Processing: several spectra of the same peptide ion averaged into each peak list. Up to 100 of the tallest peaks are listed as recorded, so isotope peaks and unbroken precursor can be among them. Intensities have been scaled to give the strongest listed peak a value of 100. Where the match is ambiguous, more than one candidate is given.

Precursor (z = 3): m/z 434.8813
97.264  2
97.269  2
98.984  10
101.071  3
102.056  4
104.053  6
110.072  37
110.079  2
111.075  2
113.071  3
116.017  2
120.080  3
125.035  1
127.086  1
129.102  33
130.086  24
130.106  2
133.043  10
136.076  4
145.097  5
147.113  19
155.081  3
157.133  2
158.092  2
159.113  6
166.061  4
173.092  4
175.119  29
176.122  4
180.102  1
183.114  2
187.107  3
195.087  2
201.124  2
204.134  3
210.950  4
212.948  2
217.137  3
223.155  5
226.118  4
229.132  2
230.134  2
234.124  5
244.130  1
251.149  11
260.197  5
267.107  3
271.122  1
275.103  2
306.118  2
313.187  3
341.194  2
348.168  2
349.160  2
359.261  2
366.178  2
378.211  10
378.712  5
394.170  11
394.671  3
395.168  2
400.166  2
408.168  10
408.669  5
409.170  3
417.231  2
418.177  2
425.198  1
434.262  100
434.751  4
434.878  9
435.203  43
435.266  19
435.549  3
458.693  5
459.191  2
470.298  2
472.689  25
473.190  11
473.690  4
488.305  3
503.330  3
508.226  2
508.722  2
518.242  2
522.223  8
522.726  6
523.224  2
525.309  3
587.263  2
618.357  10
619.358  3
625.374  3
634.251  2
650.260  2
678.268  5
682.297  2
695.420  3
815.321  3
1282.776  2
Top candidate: MRETC[Carbamidomethyl]HEVLK
P(correct): 99%
Competing matches: -
Modified residues: carbamidomethylation on C5
Elemental formula: C53H91N17O17S2
Calculated monoisotopic mass: 1301.6220 Da
Residues the ladder does not order: M1-T4
Marked peaks:
147.113	y1
260.197	y2
359.261	y3
488.305	y4
313.187	y5²⁺
518.242	b4
678.268	b5
815.321	b6
408.168	b6²⁺
472.689	b7²⁺
522.223	b8²⁺
129.102	y1-H2O
130.086	y1-NH3
470.298	y4-H2O
271.122	b2-NH3
400.166	b3-NH3
434.878	precursor³⁺
348.168	internal HEV-H2O
366.178	internal HEV
102.056	E immonium
104.053	M immonium
110.072	H immonium
133.043	C(cam) immonium
111.075	H immonium iso1
130.106	y1-H2O iso1
408.669	b6²⁺ iso1
409.170	b6²⁺ iso2
473.190	b7²⁺ iso1
473.690	b7²⁺ iso2
522.726	b8²⁺ iso1
523.224	b8²⁺ iso2

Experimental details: Sample organism: Escherichia coli. MS2 fragmentation method: HCD.